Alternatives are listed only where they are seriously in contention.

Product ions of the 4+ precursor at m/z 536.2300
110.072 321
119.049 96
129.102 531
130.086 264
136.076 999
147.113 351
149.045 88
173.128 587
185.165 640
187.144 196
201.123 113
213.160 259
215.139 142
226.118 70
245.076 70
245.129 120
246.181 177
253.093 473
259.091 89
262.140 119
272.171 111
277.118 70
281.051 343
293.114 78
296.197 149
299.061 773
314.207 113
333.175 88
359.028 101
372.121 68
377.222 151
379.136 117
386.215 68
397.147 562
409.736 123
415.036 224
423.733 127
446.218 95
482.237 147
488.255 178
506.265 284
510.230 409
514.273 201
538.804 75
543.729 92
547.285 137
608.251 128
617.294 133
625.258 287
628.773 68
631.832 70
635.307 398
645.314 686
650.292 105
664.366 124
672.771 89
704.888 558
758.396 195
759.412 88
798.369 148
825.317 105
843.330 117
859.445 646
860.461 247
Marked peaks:
147.113,y1 +K
246.181,y2 +V
377.222,y3 +M
506.265,y4 +Q(deam)
635.307,y5 +E
798.369,y6 +Y
650.292,y10²⁺
253.093,b2 +HD
397.147,b4 +SG
510.230,b5 +L
625.258,b6 +D
843.330,b8 +SM
543.729,b10²⁺ +KD
608.251,b11²⁺ +E
672.771,b12²⁺ +E
129.102,y1-H2O
130.086,y1-NH3
488.255,y4-H2O
617.294,y5-H2O
379.136,b4-H2O
825.317,b8-H2O
482.237,a5
110.072,imm(H)
136.076,imm(Y)
Proposed sequence: HDSGLDSMKDEEYEQ(deam)MVK (prob. 99%)
Mass error: -0.9 ppm
Bond coverage: 13 of 17
Protein match: NF-kappa-B inhibitor alpha (NFKBIA, P25963)
Position in protein: 30-47
Organism: Homo sapiens
Observed mass: 2140.891 Da
Order not fixed by the main ion series: H1-D2, S3-G4, S7-M8, K9-D10

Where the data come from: This sample is of Homo sapiens origin. The protease here was trypsin. Fragmentation by HCD.